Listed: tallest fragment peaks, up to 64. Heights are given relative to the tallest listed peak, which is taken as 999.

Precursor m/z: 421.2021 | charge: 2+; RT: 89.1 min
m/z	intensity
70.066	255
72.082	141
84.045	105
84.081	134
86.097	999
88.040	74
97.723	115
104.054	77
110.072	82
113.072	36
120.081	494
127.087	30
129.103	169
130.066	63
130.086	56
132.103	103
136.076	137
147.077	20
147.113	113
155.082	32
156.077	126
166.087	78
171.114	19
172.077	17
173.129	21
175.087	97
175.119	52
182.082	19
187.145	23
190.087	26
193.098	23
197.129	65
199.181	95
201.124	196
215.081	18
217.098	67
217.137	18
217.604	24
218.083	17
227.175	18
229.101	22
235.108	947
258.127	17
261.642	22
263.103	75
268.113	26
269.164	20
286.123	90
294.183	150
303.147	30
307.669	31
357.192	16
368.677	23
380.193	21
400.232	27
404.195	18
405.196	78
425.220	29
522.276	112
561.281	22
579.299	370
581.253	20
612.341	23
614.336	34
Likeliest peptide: DFGPMFK - confident, 98%
Chemical formula: C40H56N8O10S
Precursor mass error: +6.7 ppm
Cleavages seen: 5 of 6
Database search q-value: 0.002
Order taken from the database: D1-F2
Assignments: [(70.066, "imm P"), (84.081, "imm K-NH3"), (88.040, "a1"), (104.054, "imm M"), (120.081, "imm F"), (127.087, "int. GP-CO"), (129.103, "y1-H2O"), (130.086, "y1-NH3"), (147.113, "y1"), (155.082, "int. GP"), (229.101, "int. PM"), (235.108, "a2"), (261.642, "y4++"), (263.103, "b2"), (286.123, "int. GPM"), (294.183, "y2"), (425.220, "y3"), (522.276, "y4"), (579.299, "y5")]

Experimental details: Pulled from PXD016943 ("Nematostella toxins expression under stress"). This one is from Nematostella vectensis. Digestion was done with trypsin. How were the spectra acquired? On Q Exactive, using HCD.